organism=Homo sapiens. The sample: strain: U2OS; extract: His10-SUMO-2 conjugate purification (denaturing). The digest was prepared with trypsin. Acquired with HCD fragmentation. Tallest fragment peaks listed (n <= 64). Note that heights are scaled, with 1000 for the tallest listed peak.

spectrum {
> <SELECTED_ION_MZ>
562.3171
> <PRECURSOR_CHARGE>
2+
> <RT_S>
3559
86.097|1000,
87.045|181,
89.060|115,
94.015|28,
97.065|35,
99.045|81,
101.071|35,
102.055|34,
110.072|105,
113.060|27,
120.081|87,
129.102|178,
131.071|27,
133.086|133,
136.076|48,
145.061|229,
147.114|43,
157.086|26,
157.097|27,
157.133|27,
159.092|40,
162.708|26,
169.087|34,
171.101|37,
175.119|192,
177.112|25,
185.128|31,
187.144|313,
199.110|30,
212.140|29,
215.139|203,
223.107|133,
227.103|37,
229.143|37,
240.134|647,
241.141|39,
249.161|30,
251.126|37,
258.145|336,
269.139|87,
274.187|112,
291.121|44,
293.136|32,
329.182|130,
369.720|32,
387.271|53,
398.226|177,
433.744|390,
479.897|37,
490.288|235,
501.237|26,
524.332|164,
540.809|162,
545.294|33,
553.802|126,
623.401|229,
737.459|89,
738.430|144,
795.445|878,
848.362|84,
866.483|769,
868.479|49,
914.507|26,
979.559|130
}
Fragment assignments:
m/z 175.119: y1 +R
m/z 274.187: y2 +V
m/z 387.271: y3 +I
m/z 524.332: y4 +H
m/z 623.401: y5 +V
m/z 738.430: y6 +D
m/z 369.720: y6²⁺
m/z 795.445: y7 +G
m/z 398.226: y7²⁺
m/z 866.483: y8 +A
m/z 433.744: y8²⁺
m/z 979.559: y9 +L
m/z 490.288: y9²⁺
m/z 145.061: b1 +[+43.0058]-T
m/z 258.145: b2 +L
m/z 329.182: b3 +A
m/z 501.237: b5 +GD
m/z 240.134: b2-H2O
m/z 553.802: precursor-NH3²⁺
m/z 157.133: internal LA-CO
m/z 185.128: internal LA
m/z 86.097: immonium L/I
m/z 110.072: immonium H
Peptide: [+43.0058]-TLAGDVHIVR, 0.99
Matched intensity: 69%
Bond coverage: 9 of 9
Precursor neutral mass: 1122.620 Da